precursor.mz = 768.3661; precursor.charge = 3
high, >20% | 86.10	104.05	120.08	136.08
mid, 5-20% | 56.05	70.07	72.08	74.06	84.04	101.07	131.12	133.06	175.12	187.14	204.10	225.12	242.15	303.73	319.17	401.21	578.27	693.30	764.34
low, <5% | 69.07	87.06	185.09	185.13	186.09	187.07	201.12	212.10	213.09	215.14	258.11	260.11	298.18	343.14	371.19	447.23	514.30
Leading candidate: IQETVANYFMQTIADMQGSR
Estimated confidence: 0.90
PTMs: none; Calculated mass: 2302.0722 Da; Error: +1.9 ppm; Share of listed intensity explained: 82%; Measured neutral mass: 2302.076 Da
Peak assignments: 72.08 [immonium V], 74.06 [immonium T], 84.04 [immonium E-H2O], 86.10 [immonium L/I], 87.06 [immonium N], 101.07 [immonium Q], 104.05 [immonium M], 120.08 [immonium F], 136.08 [immonium Y], 175.12 [y1+], 185.13 [internal IA], 186.09 [internal AN], 187.07 [internal AD], 187.14 [internal TI-CO], 201.12 [internal TV], 215.14 [internal TI], 225.12 [b2-NH3+], 242.15 [b2+], 258.11 [internal QE], 260.11 [internal MQ], 319.17 [y3+], 371.19 [b3+], 447.23 [y4+], 578.27 [y5+], 693.30 [y6+], 764.34 [y7+]

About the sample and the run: Species of origin: Fructobacillus tropaeoli. Conditions of this sample: strain: CRL 2034; material: cell-free extract; medium: MRSf; time: 24 h growth; extract: size-exclusion chromatography selenium peak fraction, trypsin digest. Proteins were proteolysed with trypsin. The instrument in this experiment was Q Exactive HF; ions were fragmented by HCD.